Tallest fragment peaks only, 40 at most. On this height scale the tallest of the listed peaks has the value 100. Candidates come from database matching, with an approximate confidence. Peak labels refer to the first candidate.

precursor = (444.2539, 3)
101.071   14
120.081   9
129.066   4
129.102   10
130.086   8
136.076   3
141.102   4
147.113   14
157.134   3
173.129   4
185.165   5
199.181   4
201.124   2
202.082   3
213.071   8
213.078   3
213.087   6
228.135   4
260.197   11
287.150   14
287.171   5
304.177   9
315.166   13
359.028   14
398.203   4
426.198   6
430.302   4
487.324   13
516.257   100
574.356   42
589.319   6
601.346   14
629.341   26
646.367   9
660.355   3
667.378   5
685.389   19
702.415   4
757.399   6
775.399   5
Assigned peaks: 147.113 y1 +K; 260.197 y2 +I; 430.302 y4 +GL; 487.324 y5 +G; 574.356 y6 +S; 702.415 y7 +Q; 304.177 b2 +FR; 516.257 b4 +PD; 629.341 b5 +I; 757.399 b6 +Q; 129.102 y1-18; 130.086 y1-17; 685.389 y7-17; 287.150 b2-17; 601.346 a5; 202.082 internal SGG; 213.087 internal PD; 228.135 internal GGL; 315.166 internal SGGL; 101.071 Imm-Q; 120.081 Imm-F
Top candidate: FRPDIQSGGLIK
How sure: secure
Modifications: none; Calculated mass: 1329.7405 Da; Cleavages seen: 8 of 11; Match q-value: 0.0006; Neutral mass: 1329.740 Da; Order not shown by the fragments: F1-R2, P3-D4, G9-L10

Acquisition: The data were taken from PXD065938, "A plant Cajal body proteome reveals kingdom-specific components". The sample is from Nicotiana benthamiana. Experimental condition: material: leaf; extract: streptavidin-enriched biotinylated proteins; treatment: biotin labelling; method: Q Exactive HF, top7; pooled peak list. Peptides were generated by digestion with trypsin. Note that fragments of known charge are reported as if singly charged.